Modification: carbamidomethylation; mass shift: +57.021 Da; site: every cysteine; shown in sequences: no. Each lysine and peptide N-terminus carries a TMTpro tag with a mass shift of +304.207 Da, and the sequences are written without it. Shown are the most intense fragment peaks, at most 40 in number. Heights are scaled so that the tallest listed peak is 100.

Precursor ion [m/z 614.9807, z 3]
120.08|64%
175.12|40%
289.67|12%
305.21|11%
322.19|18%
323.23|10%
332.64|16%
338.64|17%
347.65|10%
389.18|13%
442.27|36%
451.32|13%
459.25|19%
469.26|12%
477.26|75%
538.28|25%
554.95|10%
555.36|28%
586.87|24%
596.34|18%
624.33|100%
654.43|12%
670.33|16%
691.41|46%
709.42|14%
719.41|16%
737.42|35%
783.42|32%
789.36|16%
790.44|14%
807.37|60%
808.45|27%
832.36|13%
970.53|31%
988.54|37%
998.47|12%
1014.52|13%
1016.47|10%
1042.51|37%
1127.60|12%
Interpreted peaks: 175.12: y1 +R | 322.19: y2 +F | 469.26: y3 +F | 670.33: y6 +GGS | 783.42: y7 +L | 477.26: b2 +GD | 624.33: b3 +F | 737.42: b4 +I | 808.45: b5 +A | 538.28: y4-18 | 459.25: b2-18 | 719.41: b4-18 | 790.44: b5-18 | 1042.51: b7-18 | 596.34: a3 | 709.42: a4 | 120.08: Imm-F | 305.21: tag ion
Likeliest peptide: GDFIALDLGGSFFR with an aluminium ion in place of three protons (+23.958 Da); the site is not settled
Confidence in the match: good
Competing matches: none close

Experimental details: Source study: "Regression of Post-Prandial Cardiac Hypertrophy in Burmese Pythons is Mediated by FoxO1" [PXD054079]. The sample is from Python bivittatus. The sample: material: heart ventricle tissue; mixed: pooled feeding timepoints (TMT multiplex). Proteolysis: trypsin. The peptides were measured on Q Exactive HF-X. The peak lists were processed by MaxQuant, which moves fragments of known charge to their 1+ m/z.